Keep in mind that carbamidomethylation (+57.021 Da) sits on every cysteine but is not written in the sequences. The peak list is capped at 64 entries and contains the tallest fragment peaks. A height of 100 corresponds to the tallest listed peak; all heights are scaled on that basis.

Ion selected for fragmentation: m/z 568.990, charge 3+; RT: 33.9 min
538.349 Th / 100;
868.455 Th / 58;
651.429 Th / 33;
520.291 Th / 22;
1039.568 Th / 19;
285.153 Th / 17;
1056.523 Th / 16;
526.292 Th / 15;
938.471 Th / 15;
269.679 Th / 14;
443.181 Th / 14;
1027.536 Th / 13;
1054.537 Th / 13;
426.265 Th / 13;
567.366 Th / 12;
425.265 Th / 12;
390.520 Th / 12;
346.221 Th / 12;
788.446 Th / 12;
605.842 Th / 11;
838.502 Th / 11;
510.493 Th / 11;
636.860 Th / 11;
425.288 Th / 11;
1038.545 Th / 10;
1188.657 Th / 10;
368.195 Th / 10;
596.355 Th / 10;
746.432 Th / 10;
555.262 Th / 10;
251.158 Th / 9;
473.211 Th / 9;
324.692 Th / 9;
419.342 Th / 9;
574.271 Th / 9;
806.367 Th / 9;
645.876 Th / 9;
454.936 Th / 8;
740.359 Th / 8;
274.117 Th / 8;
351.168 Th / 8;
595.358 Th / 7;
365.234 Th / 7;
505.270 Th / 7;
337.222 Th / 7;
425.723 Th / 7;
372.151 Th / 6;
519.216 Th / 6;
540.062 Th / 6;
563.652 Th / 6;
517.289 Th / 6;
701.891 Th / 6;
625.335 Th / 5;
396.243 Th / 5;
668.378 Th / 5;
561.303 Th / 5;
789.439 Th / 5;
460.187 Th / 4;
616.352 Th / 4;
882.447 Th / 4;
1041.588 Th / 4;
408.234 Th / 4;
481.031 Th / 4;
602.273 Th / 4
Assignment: KPGVNVASDWIIHLR (fairly confident)
Elemental formula: C78H125N23O20
Protein match: Glucosidase II alpha subunit (GANAB, A0AC11C942)
Residues: 952-966
Organism: Ovis aries
Measured neutral mass: 1703.948 Da
Order not fixed by the main ion series: P2-V6, S8-D9, H13-R15
Peaks accounted for:
538.349 Th / 100 <y4>;
868.455 Th / 58 <b9>;
651.429 Th / 33 <y5>;
520.291 Th / 22 <y8²⁺>;
1039.568 Th / 19 <y8>;
285.153 Th / 17 <?>;
1056.523 Th / 16 <?>;
526.292 Th / 15 <y14³⁺>;
938.471 Th / 15 <?>;
269.679 Th / 14 <y4²⁺>;
443.181 Th / 14 <?>;
1027.536 Th / 13 <?>;
1054.537 Th / 13 <b10>;
426.265 Th / 13 <?>;
567.366 Th / 12 <a6>;
425.265 Th / 12 <y3>;
390.520 Th / 12 <?>;
346.221 Th / 12 <?>;
788.446 Th / 12 <?>;
605.842 Th / 11 <?>;
838.502 Th / 11 <?>;
510.493 Th / 11 <?>;
636.860 Th / 11 <?>;
425.288 Th / 11 <?>;
1038.545 Th / 10 <?>;
1188.657 Th / 10 <?>;
368.195 Th / 10 <internal PGVN>;
596.355 Th / 10 <?>;
746.432 Th / 10 <?>;
555.262 Th / 10 <?>;
251.158 Th / 9 <?>;
473.211 Th / 9 <?>;
324.692 Th / 9 <b7-H2O²⁺>;
419.342 Th / 9 <?>;
574.271 Th / 9 <?>;
806.367 Th / 9 <?>;
645.876 Th / 9 <?>;
454.936 Th / 8 <?>;
740.359 Th / 8 <?>;
274.117 Th / 8 <?>;
351.168 Th / 8 <?>;
595.358 Th / 7 <b6>;
365.234 Th / 7 <?>;
505.270 Th / 7 <?>;
337.222 Th / 7 <?>;
425.723 Th / 7 <b9-H2O²⁺>;
372.151 Th / 6 <?>;
519.216 Th / 6 <?>;
540.062 Th / 6 <?>;
563.652 Th / 6 <?>;
517.289 Th / 6 <?>;
701.891 Th / 6 <?>;
625.335 Th / 5 <?>;
396.243 Th / 5 <?>;
668.378 Th / 5 <?>;
561.303 Th / 5 <?>;
789.439 Th / 5 <?>;
460.187 Th / 4 <internal ASDW>;
616.352 Th / 4 <?>;
882.447 Th / 4 <?>;
1041.588 Th / 4 <?>;
408.234 Th / 4 <y3-NH3>;
481.031 Th / 4 <?>;
602.273 Th / 4 <?>

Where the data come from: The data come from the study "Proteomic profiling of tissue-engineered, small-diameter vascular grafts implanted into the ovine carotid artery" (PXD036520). The material is from Ovis aries. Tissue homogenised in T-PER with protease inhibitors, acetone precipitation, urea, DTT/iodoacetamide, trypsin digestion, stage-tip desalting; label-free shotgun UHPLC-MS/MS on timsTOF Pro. Proteolytic enzyme: trypsin. Run on timsTOF Pro.